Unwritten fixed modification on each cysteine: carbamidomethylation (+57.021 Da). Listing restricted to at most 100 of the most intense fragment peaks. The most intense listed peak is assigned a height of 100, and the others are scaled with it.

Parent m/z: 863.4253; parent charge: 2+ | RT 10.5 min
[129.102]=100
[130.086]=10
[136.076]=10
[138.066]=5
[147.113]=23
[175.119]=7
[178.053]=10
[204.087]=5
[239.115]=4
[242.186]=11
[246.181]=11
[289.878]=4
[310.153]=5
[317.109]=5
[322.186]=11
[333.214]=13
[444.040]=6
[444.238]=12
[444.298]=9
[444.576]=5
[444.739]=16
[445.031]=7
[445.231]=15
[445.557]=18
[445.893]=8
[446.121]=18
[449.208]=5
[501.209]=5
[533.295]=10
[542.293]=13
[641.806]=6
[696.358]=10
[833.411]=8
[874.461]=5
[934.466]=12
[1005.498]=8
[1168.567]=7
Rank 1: LKSDNYATHYAESVK
Assignment confidence: 99%
Elemental formula: C76H116N20O26; Theoretical neutral mass: 1724.8370 Da; Error: -0.5 ppm; Matched intensity: 64%; Bond coverage: 11 of 14; Measured neutral mass: 1724.836 Da; Order not fixed by the main ion series: L1-K2, S3-D4, A11-E12
Matched peaks: 129.102 y1-H2O | 130.086 y1-NH3 | 136.076 immonium Y | 147.113 y1 | 242.186 b2 | 246.181 y2 | 310.153 internal ATH | 317.109 internal SDN | 333.214 y3 | 444.238 b4 | 445.231 y4-NH3 | 501.209 internal HYAE | 533.295 y5 | 641.806 y11^2+ | 696.358 y6 | 833.411 y7 | 934.466 y8 | 1005.498 y9 | 1168.567 y10

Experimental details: Protease for the digest: trypsin. The instrument in this experiment was Q Exactive; ions were fragmented by HCD.